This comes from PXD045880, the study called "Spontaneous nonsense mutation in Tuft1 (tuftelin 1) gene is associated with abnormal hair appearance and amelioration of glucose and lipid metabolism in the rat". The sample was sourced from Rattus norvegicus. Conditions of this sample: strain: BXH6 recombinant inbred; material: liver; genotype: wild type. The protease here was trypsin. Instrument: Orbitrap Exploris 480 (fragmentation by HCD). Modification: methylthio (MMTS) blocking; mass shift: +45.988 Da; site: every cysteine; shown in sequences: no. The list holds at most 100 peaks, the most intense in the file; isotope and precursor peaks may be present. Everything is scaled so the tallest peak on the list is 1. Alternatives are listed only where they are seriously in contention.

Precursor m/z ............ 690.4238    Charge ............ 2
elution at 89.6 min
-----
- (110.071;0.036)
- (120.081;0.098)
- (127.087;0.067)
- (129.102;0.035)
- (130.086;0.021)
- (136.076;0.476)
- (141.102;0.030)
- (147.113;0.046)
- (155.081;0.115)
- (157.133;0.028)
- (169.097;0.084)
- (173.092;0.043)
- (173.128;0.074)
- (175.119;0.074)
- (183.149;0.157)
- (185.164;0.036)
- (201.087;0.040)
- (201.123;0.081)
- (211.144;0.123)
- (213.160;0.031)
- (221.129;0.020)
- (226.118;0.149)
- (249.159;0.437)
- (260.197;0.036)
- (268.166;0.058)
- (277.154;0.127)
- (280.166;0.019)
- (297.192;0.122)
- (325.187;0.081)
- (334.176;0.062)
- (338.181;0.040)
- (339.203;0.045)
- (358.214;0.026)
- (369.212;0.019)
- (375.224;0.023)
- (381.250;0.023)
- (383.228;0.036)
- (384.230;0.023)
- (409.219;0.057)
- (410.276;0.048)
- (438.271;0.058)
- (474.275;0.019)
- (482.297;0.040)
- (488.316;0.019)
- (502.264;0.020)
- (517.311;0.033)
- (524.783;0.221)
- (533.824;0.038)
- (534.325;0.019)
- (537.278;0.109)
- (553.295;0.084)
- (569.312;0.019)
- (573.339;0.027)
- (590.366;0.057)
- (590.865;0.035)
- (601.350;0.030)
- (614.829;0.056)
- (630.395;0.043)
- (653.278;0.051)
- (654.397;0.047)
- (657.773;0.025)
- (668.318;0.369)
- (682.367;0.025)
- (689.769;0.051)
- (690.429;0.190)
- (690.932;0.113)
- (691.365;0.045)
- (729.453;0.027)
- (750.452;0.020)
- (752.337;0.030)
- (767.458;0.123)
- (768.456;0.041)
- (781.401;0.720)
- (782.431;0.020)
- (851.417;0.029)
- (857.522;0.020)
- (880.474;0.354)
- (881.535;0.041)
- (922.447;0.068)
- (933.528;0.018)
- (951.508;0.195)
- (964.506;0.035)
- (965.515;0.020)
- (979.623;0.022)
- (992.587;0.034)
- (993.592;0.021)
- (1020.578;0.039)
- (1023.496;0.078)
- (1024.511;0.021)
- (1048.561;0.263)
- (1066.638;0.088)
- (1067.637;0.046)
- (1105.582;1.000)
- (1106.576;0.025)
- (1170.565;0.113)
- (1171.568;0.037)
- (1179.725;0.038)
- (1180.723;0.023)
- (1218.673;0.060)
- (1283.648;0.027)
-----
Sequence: SIISVIHLVTAAR
Estimated probability: 0.90
Modified residues: none
Calculated mass: 1378.8296 Da
Bonds covered: 6 of 12
Protein match: CDP-diacylglycerol--inositol 3-phosphatidyltransferase (Cdipt, P70500)
Position in protein: 187-199
Protein's organism: Rattus norvegicus
Residues the ladder does not order: S1-I2, S4-I6, V9-A12
Identified fragments: 110.071 = Imm-H, 173.128 = a2, 175.119 = y1, 201.123 = b2, 375.224 = y7-H2O(2+), 383.228 = b4-H2O, 482.297 = b5-H2O, 517.311 = y5, 533.824 = y10(2+), 534.325 = y10(2+) iso1, 590.366 = y11(2+), 590.865 = y11(2+) iso1, 630.395 = y6, 690.429 = parent(2+), 690.932 = parent(2+) iso1, 750.452 = b7, 767.458 = y7, 768.456 = y7 iso1, 1066.638 = y10, 1067.637 = y10 iso1, 1179.725 = y11, 1180.723 = y11 iso1
Likely interfering peptide: YLGPAVLMQAYR [z=2] - 277.154 = b2, 334.176 = b3, 338.181 = y2, 409.219 = y3, 502.264 = b5, 537.278 = y4, 668.318 = y5, 781.401 = y6, 880.474 = y7, 951.508 = y8, 1048.561 = y9, 1105.582 = y10, 1218.673 = y11